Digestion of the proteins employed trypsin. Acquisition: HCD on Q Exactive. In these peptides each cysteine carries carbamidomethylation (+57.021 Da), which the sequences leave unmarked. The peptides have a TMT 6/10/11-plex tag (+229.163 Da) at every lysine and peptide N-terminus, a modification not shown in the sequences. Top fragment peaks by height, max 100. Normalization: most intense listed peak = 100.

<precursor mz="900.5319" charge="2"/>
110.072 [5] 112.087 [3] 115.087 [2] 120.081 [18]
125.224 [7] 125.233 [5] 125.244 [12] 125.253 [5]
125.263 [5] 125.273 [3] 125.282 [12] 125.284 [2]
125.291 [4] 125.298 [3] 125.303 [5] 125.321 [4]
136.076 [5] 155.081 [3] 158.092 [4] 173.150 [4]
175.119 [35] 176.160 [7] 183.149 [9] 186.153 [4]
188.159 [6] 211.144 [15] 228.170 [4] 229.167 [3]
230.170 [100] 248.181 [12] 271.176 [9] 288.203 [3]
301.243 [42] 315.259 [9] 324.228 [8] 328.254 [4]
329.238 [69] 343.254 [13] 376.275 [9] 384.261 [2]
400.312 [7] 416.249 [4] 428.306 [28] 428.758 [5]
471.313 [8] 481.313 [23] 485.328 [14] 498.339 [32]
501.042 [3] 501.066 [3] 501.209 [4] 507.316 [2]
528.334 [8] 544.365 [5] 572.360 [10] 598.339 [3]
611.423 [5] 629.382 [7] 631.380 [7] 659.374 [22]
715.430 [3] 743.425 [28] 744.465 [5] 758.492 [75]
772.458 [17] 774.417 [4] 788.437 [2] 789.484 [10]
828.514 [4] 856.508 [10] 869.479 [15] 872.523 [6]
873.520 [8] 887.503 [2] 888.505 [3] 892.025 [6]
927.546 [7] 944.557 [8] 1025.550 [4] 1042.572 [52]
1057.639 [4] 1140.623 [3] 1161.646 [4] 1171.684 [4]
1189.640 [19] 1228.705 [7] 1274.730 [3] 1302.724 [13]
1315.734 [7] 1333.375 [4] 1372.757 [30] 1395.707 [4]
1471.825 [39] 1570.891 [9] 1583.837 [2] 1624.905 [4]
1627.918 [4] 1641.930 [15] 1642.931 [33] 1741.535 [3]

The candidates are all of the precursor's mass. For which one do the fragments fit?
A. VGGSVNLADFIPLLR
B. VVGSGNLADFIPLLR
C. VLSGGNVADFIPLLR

Selected: B, VVGSGNLADFIPLLR.

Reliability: very strong
Fragment annotation: tag ion (230.170), y6 (758.492), b1 (329.238), b9 (1042.572), a1 (301.243), y14 (1471.825), y1 (175.119), y4 (498.339), y13 (1372.757), b2 (428.306), b6 (743.425), y4-NH3 (481.313), b10 (1189.640), F immonium (120.081), int(IP) (211.144), b3 (485.328), b11 (1302.724), b4 (572.360), b7 (856.508), y2-NH3 (271.176), int(IP-CO) (183.149), int(IPL) (324.228), y8 (944.557), y7 (873.520), y11 (1228.705), b8 (927.546), a2 (400.312), b5 (629.382), y12 (1315.734), precursor-NH3^2 (892.025), y5 (611.423), a4 (544.365), y1-NH3 (158.092), a10 (1161.646), b9-NH3 (1025.550), a7 (828.514), y10 (1171.684), y9 (1057.639), y2 (288.203), R-NH3 immonium (112.087), a11 (1274.730), a6 (715.430), y3-NH3 (384.261)